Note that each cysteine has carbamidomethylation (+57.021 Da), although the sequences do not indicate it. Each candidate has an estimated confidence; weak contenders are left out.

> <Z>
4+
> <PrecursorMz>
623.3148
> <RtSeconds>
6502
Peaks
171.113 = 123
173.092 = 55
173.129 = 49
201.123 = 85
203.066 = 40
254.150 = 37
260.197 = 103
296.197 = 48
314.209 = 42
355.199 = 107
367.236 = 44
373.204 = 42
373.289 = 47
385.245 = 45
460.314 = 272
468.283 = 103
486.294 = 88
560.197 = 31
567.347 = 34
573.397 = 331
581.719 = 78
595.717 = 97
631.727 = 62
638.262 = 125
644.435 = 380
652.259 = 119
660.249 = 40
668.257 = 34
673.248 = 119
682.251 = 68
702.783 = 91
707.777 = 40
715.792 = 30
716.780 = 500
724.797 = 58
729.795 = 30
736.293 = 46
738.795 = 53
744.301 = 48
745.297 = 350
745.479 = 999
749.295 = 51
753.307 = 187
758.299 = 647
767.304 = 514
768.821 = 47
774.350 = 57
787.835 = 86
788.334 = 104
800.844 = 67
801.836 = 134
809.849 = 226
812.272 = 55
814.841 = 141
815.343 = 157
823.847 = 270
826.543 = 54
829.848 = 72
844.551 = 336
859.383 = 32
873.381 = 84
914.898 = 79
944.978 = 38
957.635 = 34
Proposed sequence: AVSDASAGDYGSAIETLVTAISLIK with a calcium ion in place of two protons (+37.947 Da) (unlocalised), probability 0.40
Neutral mass: 2489.230 Da
Assigned peaks: 260.197 = y2, 460.314 = y4, 573.397 = y5, 644.435 = y6, 745.479 = y7, 844.551 = y8, 957.635 = y9, 944.978 = y18++, 171.113 = b2, 812.272 = b9, 314.209 = y6-NH3++, 826.543 = y8-H2O, 385.245 = int(LVTA)

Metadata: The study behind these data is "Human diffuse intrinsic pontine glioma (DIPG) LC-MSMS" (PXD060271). The sample was taken from Homo sapiens. Digestion of the proteins employed trypsin. Note that the data were acquired on Q Exactive HF with HCD fragmentation.